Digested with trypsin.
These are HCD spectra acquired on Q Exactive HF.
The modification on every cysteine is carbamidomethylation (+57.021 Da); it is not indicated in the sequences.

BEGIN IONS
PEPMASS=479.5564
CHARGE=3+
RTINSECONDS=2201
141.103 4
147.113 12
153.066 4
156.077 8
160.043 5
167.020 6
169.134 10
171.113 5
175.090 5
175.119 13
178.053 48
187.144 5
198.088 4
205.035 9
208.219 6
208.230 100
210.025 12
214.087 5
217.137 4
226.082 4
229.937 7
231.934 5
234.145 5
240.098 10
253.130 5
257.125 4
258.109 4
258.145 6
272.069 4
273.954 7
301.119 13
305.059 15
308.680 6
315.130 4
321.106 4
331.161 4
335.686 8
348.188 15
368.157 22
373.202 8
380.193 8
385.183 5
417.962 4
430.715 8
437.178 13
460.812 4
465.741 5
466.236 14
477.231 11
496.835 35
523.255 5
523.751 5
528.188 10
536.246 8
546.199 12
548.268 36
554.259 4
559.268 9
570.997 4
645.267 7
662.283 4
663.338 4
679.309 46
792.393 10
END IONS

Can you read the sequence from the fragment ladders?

The neutral mass is 1435.647 Da for the 3+ precursor at m/z 479.5564.

y series, read from the C-terminus, starting from water plus a proton (19.018):
y1 147.113: +128.095 = K
y2 234.145: +87.032 = S
y3 348.188: +114.043 = N
y4 477.231: +129.043 = E
y5 548.268: +71.037 = A
y6 679.309: +131.041 = M
y7 792.393: +113.084 = L/I
Whole peptide (MH+) minus the last y ion: 644.26 = residues left unassigned

Starting from a proton (1.007), the b series reads from the N-terminus:
b2 258.109: +257.102 = a gap that may be A + W, or C(+57.02) + P, or E + Q (this step gives no order)
b4 546.199: +288.090 = a gap that may be C(+57.02) + Q (this step gives no order)
b5 645.267: +99.068 = V

Sequence with mass gaps: {257.102}{288.090}VLMAENSK. L = Leu or Ile.

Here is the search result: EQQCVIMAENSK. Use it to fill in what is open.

- EQ: calculated 257.101, observed 257.102
- QC[Carbamidomethyl]: calculated 288.089, observed 288.090
Whole peptide: calculated 1435.644 Da, measured 1435.647.

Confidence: near certain
Labelled peaks: 147.113 [y1]; 234.145 [y2]; 240.098 [b2-H2O]; 258.109 [b2]; 315.130 [int. AEN]; 331.161 [y3-NH3]; 348.188 [y3]; 368.157 [b3-H2O]; 477.231 [y4]; 528.188 [b4-H2O]; 546.199 [b4]; 548.268 [y5]; 645.267 [b5]; 662.283 [y6-NH3]; 679.309 [y6]; 792.393 [y7]